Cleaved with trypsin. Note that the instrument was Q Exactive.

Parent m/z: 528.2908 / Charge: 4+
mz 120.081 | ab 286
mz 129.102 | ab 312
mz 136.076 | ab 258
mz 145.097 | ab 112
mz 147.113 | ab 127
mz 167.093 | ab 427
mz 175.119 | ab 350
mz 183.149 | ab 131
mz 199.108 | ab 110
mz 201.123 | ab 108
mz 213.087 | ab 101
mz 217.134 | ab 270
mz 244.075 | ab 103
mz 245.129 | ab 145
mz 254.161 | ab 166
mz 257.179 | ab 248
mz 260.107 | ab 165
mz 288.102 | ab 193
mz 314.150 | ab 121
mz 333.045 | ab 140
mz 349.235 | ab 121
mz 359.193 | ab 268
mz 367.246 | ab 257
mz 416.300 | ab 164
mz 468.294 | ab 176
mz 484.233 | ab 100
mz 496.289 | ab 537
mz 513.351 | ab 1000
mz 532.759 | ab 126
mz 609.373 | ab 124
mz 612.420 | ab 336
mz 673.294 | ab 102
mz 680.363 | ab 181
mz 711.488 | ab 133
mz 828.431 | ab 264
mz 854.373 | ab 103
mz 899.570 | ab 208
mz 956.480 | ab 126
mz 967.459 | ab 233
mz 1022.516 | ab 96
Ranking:
1. (+26)-TC(cam)PKPDELPFSTVVPLKR (prob. 0.80)
Annotated peaks: 513.351 y4; 175.119 y1; 612.420 y5; 120.081 F immonium; 217.134 int(PF-CO); 257.179 y4++; 967.459 b8; 899.570 y8; 288.102 b2; 680.363 int(PKPDEL); 260.107 a2; 416.300 y3; 245.129 int(PF); 711.488 y6; 532.759 b9++; 201.123 int(TV); 854.373 b7; 213.087 int(PD); 484.233 b8++